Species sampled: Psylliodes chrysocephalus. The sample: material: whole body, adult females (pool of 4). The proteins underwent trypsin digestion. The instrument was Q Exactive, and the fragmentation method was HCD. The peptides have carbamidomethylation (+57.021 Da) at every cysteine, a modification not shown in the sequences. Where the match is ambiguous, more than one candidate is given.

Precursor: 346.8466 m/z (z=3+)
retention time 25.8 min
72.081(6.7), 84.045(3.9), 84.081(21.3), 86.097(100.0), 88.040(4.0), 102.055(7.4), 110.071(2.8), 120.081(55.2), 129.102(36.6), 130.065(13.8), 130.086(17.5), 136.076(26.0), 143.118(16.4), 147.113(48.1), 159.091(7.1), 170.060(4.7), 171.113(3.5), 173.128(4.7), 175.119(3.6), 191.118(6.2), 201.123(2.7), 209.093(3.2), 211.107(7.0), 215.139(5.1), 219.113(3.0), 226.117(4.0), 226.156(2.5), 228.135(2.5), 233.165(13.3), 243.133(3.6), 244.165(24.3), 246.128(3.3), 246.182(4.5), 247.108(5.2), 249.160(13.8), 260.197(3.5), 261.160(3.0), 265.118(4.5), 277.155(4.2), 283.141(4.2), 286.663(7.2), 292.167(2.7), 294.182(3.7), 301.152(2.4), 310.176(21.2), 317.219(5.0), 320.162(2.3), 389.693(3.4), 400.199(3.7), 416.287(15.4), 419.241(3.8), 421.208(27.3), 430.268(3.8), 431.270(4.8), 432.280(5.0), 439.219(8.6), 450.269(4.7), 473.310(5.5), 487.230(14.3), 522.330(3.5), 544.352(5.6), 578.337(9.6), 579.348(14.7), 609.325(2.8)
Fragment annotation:
Imm-E-H2O: 84.045
Imm-K-NH3: 84.081
Imm-L/I: 86.097
a1: 88.040
Imm-E: 102.055
y1-H2O: 129.102
y1-NH3: 130.086
Imm-Y: 136.076
internal-GL-CO: 143.118
y1: 147.113
Imm-W: 159.091
internal-GL: 171.113
y3-H2O 2+: 211.107
internal-LE-CO: 215.139
b2-H2O: 226.117
internal-LE: 243.133
y2-H2O: 292.167
y2: 310.176
y6-NH3 2+: 389.693
y3-H2O: 421.208
y3: 439.219
b4: 487.230
y5: 609.325
Peptide: DKWGLEYK
Assignment confidence: 99%
Modifications: none; Elemental formula: C49H71N11O14; Calculated monoisotopic mass: 1037.5182 Da; Precursor mass error: -0.2 ppm; Intensity explained: 57%; Backbone bonds with an ion: 5 of 7; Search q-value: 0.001; Protein match: Glucose-methanol-choline oxidoreductase N-terminal domain-containing protein (PSYICH_LOCUS11051, A0A9P0GI01); Location: 504-511; Protein's organism: Psylliodes chrysocephalus